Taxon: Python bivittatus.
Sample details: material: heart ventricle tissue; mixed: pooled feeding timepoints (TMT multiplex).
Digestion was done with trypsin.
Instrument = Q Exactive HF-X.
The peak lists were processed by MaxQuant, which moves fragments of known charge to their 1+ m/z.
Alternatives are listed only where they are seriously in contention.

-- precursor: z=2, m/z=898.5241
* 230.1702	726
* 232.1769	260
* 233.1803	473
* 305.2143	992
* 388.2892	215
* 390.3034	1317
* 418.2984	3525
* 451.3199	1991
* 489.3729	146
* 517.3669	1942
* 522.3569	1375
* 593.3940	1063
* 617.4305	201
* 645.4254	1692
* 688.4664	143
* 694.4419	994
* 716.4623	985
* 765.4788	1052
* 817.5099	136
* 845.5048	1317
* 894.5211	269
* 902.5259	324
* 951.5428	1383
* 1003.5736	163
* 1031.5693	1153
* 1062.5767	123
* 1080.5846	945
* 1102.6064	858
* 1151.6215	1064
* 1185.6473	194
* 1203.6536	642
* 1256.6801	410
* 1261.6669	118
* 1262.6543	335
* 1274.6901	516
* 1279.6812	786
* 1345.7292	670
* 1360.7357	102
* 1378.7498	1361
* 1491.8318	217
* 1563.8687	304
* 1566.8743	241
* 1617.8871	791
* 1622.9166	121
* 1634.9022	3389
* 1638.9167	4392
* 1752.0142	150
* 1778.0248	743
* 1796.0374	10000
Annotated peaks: {"y1": 451.3199, "y2": 522.3569, "y3": 593.3940, "y4": 694.4419, "y5": 765.4788, "y6": 894.5211, "y7": 951.5428, "y8": 1080.5846, "y9": 1151.6215, "y10": 1279.6812, "y11": 1378.7498, "b1": 418.2984, "b2": 517.3669, "b3": 645.4254, "b4": 716.4623, "b5": 845.5048, "b6": 902.5259, "b7": 1031.5693, "b8": 1102.6064, "b9": 1203.6536, "b10": 1274.6901, "b11": 1345.7292, "y8-H2O": 1062.5767, "y10-H2O": 1261.6669, "y10-NH3": 1262.6543, "y11-H2O": 1360.7357, "b9-H2O": 1185.6473, "b10-H2O": 1256.6801, "a1": 390.3034, "a2": 489.3729, "a3": 617.4305, "a4": 688.4664, "a5": 817.5099, "a7": 1003.5736, "prec": 1796.0374, "cleaved tag": 305.2143}
Best match: [+304.2071]-IVQAEGEATAAK[+304.2071]
Estimated confidence: secure
Molecular formula: C66[13C]14H136N16[15N]4O25
Theoretical neutral mass: 1795.0337 Da
Explained intensity: 77%
Cleavages seen: 11 of 11
Protein match: Prohibitin (PHB2, A0A9F2QA07)
Residues: 225-236
Taxon: Python bivittatus
Observed mass: 1795.034 Da
Residues whose order the peaks leave open: none